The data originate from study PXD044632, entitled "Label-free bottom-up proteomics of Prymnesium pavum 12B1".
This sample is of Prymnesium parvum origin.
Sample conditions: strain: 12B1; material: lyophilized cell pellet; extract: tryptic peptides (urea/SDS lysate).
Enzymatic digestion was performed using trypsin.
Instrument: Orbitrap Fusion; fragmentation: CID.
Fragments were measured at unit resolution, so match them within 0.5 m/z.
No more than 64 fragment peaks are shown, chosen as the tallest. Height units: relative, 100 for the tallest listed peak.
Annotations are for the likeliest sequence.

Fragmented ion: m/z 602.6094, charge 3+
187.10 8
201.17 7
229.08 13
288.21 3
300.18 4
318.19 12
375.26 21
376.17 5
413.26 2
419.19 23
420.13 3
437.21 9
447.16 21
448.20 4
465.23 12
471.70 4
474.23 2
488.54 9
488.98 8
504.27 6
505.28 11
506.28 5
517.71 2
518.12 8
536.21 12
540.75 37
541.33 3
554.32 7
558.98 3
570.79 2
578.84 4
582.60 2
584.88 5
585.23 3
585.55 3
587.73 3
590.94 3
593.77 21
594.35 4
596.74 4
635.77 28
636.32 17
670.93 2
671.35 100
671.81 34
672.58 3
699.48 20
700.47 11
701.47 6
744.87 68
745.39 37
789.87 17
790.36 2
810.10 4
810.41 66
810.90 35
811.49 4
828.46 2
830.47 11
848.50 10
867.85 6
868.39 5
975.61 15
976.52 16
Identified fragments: 187.10 b2, 300.18 b3-H2O, 318.19 b3, 437.21 a4, 447.16 b4-H2O, 448.20 b4-H2O 13C, 465.23 b4 or b8^2+, 536.21 b5, 540.75 y14^3+, 554.32 y10^2+, 635.77 y11^2+, 671.35 y12^2+, 699.48 b6, 700.47 b6 13C, 744.87 y13^2+, 810.41 y14^2+, 830.47 b15^2+, 975.61 y9-NH3
Suggested sequence: ADMFAYDDSIDKTVSK - 99%
Molecular formula: C78H120N18O29S; Monoisotopic mass: 1804.8189 Da; Precursor error: -6.9 ppm; Share of listed intensity explained: 53%; Backbone bonds with an ion: 6 of 15; From protein: phosphoglucomutase (alpha-D-glucose-1,6-bisphosphate-dependent) (AB1Y20_004914, A0AB34J0L0); Protein positions: 514-529; Residues the ladder does not order: A1-D2, D7-S15